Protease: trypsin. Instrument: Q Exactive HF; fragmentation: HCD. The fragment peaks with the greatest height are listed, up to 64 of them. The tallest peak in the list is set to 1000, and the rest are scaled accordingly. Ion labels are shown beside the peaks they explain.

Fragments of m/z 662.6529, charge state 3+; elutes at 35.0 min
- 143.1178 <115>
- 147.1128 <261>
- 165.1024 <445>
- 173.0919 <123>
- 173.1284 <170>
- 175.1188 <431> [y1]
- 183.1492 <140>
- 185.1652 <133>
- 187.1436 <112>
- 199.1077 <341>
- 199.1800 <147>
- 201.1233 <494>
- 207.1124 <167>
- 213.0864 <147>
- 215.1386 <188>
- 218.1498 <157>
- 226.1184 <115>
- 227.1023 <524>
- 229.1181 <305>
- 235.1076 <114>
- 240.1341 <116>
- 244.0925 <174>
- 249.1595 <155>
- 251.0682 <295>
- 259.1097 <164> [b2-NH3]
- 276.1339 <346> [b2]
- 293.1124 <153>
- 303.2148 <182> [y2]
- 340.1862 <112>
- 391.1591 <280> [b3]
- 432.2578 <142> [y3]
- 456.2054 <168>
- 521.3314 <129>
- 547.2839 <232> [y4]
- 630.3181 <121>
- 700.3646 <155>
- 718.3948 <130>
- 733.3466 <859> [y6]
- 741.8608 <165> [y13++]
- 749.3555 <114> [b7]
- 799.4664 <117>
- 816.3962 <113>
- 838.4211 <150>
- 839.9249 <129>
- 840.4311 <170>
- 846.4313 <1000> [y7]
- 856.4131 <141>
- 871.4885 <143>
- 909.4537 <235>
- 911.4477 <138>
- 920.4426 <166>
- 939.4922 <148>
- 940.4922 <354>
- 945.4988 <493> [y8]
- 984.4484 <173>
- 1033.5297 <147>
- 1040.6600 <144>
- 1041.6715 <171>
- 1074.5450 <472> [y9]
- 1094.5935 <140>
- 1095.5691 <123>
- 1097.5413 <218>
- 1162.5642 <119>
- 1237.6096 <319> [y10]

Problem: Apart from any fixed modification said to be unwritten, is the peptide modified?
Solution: No modification to report.

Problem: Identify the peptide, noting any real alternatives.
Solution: FQDLSSAYEVLADDEKR
Reliability: almost certain